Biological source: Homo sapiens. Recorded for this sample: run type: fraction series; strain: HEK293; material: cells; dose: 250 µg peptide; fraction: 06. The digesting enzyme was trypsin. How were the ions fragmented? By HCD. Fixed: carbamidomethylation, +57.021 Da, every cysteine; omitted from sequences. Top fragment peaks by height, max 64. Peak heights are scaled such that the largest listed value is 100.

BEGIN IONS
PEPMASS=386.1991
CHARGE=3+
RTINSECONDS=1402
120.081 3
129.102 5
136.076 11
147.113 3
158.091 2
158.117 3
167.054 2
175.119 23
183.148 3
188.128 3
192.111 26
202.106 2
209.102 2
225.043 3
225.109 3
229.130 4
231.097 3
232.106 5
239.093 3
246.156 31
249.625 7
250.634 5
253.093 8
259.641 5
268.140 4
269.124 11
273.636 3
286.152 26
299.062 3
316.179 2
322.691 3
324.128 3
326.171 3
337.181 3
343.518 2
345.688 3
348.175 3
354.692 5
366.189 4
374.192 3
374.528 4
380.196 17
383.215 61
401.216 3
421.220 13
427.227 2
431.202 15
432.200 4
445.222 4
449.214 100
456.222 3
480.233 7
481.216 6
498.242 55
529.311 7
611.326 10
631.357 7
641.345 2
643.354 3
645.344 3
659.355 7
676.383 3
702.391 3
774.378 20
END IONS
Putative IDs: {"ERYPLDHAR": "confident, 99%"}
Modifications: none | Chemical formula: C50H77N17O15 | Calculated monoisotopic mass: 1155.5785 Da | Precursor error: -2.6 ppm | Bonds covered: 7 of 8 | Taxon: Homo sapiens
Assigned peaks: Imm-Y at 136.076, y1-NH3+ at 158.091, y1+ at 175.119, y3++ at 192.111, int HA at 209.102, b3++ at 225.109, y2-NH3+ at 229.130, y2+ at 246.156, y4++ at 249.625, int DH at 253.093, b2-H2O+ at 268.140, b2-NH3+ at 269.124, b4++ at 273.636, b2+ at 286.152, int DHA at 324.128, int PLD at 326.171, y6-H2O++ at 345.688, y6++ at 354.692, y3-NH3+ at 366.189, precursor-H2O+++ at 380.196, y3+ at 383.215, a3+ at 421.220, b3-H2O+ at 431.202, b3+ at 449.214, b7++ at 456.222, y4-H2O+ at 480.233, y4-NH3+ at 481.216, y4+ at 498.242, y5+ at 611.326, a5+ at 631.357, b5-H2O+ at 641.345, b5+ at 659.355, b6+ at 774.378